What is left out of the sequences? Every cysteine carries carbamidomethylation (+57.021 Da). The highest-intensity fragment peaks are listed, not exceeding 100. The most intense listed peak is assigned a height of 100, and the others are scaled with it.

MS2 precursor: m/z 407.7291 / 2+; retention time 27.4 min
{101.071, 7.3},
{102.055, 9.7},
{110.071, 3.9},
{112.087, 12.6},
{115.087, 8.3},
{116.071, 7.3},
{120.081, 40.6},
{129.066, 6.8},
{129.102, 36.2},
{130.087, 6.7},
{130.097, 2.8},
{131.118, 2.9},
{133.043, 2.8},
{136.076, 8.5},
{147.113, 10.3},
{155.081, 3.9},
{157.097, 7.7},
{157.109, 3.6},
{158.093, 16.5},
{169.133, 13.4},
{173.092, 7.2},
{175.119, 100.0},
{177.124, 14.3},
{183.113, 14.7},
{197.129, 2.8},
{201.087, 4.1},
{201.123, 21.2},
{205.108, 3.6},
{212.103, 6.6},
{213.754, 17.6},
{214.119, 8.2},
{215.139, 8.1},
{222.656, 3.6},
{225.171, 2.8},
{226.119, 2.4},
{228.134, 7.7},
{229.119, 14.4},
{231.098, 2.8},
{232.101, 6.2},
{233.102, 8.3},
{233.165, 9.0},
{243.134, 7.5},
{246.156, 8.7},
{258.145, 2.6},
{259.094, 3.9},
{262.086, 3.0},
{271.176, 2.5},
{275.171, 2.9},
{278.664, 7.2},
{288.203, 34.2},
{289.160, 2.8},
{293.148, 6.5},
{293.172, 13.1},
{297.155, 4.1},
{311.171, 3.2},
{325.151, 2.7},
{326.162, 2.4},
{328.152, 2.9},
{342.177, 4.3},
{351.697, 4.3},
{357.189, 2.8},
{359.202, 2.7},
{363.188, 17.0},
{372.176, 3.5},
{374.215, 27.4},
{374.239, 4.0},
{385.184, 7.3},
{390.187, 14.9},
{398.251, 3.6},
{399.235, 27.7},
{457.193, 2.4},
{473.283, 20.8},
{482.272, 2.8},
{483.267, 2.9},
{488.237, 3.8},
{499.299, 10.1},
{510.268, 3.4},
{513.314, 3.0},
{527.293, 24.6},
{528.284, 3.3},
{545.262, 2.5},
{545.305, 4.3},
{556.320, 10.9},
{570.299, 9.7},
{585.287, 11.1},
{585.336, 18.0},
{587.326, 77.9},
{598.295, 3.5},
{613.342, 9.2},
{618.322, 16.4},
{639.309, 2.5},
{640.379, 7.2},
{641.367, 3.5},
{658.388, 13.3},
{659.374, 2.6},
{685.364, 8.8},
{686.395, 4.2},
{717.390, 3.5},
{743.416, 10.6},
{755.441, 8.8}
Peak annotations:
y1 +R	175.119
y2 +A	246.156
y3 +Q	374.215
y4 +V	473.283
y5 +N	587.326
y6 +V	686.395
y7 +G	743.416
b2 +AG	129.066
b3 +V	228.134
b4 +N	342.177
y1-H2O	157.109
y1-NH3	158.093
y3-NH3	357.189
y5-NH3	570.299
b4-NH3	325.151
a2	101.071
immonium R-NH3	112.087
Match: AGVNVQAR
ID confidence: almost certain, 99%
Close rivals: none close
Modified residues: none
Share of listed intensity explained: 32%
Bond coverage: 7 of 7
Protein match: RIKEN cDNA 2900026A02 gene (2900026A02Rik, A0A1B0GR85)
Organism: Mus musculus
Residues the ladder does not order: none

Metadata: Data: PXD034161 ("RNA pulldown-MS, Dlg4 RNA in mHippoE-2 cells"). Source species: Mus musculus. Digest: trypsin. The instrument in this experiment was Q Exactive HF.